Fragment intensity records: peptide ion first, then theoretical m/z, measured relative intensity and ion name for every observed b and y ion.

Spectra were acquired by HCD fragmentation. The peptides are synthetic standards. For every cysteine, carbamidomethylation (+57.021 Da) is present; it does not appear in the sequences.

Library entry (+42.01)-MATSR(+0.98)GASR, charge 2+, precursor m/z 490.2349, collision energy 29
175.119	8	y1
245.095	49	b2
262.151	14	y2
274.151	1	y5++
317.667	8	y6++
333.188	7	y3
346.143	13	b3
368.191	15	y7++
390.210	100	y4
403.709	8	y8++
547.295	24	y5
634.327	72	y6
647.282	1	b6
735.374	54	y7
806.411	53	y8

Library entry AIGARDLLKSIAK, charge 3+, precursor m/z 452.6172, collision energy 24
147.113	3	y1
185.128	8	b2
218.150	2	y2
273.684	1	y5++
386.768	5	y7++
418.266	3	y4
513.309	2	b10++
546.361	3	y5
557.851	2	y10++
584.315	4	b6
586.362	100	y11++
605.369	2	b12++
642.904	7	y12++
697.399	2	b7
810.483	3	b8

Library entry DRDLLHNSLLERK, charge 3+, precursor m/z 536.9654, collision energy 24
147.113	11	y1
303.214	16	y2
375.698	83	b6++
430.253	33	y7++
432.720	100	b7++
476.236	64	b8++
498.783	48	y8++
532.778	19	b9++
545.341	50	y4
589.320	13	b10++
613.330	51	b5
653.841	14	b11++
658.425	37	y5
669.380	45	y11++
745.457	45	y6
859.500	41	y7

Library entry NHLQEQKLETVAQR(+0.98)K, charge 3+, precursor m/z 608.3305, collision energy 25
147.113	39	y1
252.109	91	b2
304.198	9	y2
352.208	2	y6++
365.193	34	b3
432.257	10	y3
439.728	13	b7++
473.272	11	y8++
493.252	17	b4
496.270	52	b8++
503.294	46	y4
537.319	11	y9++
560.791	62	b9++
601.349	26	y10++
611.315	26	b10++
622.294	33	b5
660.849	27	b11++
665.870	10	y11++
696.367	16	b12++
703.410	48	y6
729.899	42	y12++
750.353	43	b6
760.397	28	b13++
786.441	100	y13++
832.452	45	y7
838.939	8	b14++
878.448	18	b7
945.536	25	y8
1120.575	2	b9

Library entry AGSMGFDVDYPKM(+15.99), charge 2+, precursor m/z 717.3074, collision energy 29
129.066	3	b2
166.053	7	y1
216.098	29	b3
294.148	10	y2
347.138	2	b4
391.201	100	y3
404.160	4	b5
551.228	2	b6
554.264	23	y4
609.762	4	y10++
666.255	4	b7
669.291	24	y5
765.324	3	b8
768.360	13	y6
880.351	5	b9
883.387	32	y7
1030.455	20	y8
1043.414	4	b10
1087.476	55	y9
1218.517	7	y10

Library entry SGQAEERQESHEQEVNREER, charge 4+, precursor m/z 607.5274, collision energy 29
145.061	14	b2
175.119	4	y1
273.119	11	b3
304.162	8	y2
344.156	5	b4
401.712	5	y6++
442.545	6	y10+++
471.555	12	y11+++
530.263	7	y8++
594.784	12	y9++
609.289	10	y14+++
620.271	3	b11++
652.304	15	y15+++
663.313	9	y10++
684.792	2	b12++
695.318	34	y16+++
706.829	9	y11++
708.649	7	b18+++
718.997	100	y17+++
751.664	3	b19+++
761.683	28	y18+++
771.351	2	y12++
780.690	21	y19+++
813.343	1	b14++
835.380	1	y13++
1015.444	5	b9
1102.476	1	b10

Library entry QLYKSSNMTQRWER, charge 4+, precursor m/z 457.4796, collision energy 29
175.119	10	y1
387.704	17	y5++
438.228	63	y6++
474.902	16	y11+++
490.241	6	y3
503.748	45	y7++
529.256	24	y12+++
560.769	33	y8++
566.951	2	y13+++
604.285	64	y9++
647.802	100	y10++
711.849	20	y11++
793.381	3	y12++

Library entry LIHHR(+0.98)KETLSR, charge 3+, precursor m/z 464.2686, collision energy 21
175.119	1	y1
227.175	15	b2
262.151	2	y2
364.234	12	b3
367.214	41	y6++
375.235	5	y3
393.740	14	b6++
445.756	11	y7++
476.283	16	y4
501.293	5	b4
508.785	5	b8++
514.286	31	y8++
565.327	2	b9++
582.815	100	y9++
605.325	17	y5
639.357	7	y10++
733.420	10	y6

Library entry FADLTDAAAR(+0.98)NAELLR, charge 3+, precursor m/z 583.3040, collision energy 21
175.119	26	y1
219.113	29	b2
288.203	19	y2
301.187	3	y5++
334.140	16	b3
358.208	12	y6++
401.287	23	y3
436.751	16	y7++
447.224	12	b4
472.270	19	y8++
507.788	8	y9++
517.251	4	b10++
530.330	57	y4
543.307	3	y10++
548.271	9	b5
574.273	11	b11++
601.367	36	y5
609.791	15	b12++
651.344	12	y12++
663.298	12	b6
674.312	7	b13++
707.886	4	y13++
715.410	100	y6
730.854	3	b14++
734.336	32	b7
765.400	12	y14++
800.918	5	y15++
805.373	48	b8
872.495	16	y7
876.410	28	b9
943.532	11	y8
1014.569	5	y9
1033.495	1	b10
1347.618	1	b13

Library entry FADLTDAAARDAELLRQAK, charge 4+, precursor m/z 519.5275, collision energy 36
147.113	3	y1
218.150	1	y2
219.113	20	b2
334.140	15	b3
346.208	2	y3
364.742	3	y6++
464.782	4	y8++
471.604	7	y13+++
502.310	3	y4
509.946	4	y14+++
543.629	11	y15+++
581.323	2	y16+++
615.394	5	y5
619.666	3	y17+++
635.865	8	y11++
643.345	9	y18+++
643.666	2	b18+++
671.383	21	y12++
706.902	65	y13++
728.478	7	y6
764.416	69	y14++
814.939	100	y15++
857.520	2	y7
865.447	2	b16++
871.481	10	y16++
928.557	5	y8
928.995	5	y17++
1043.584	2	y9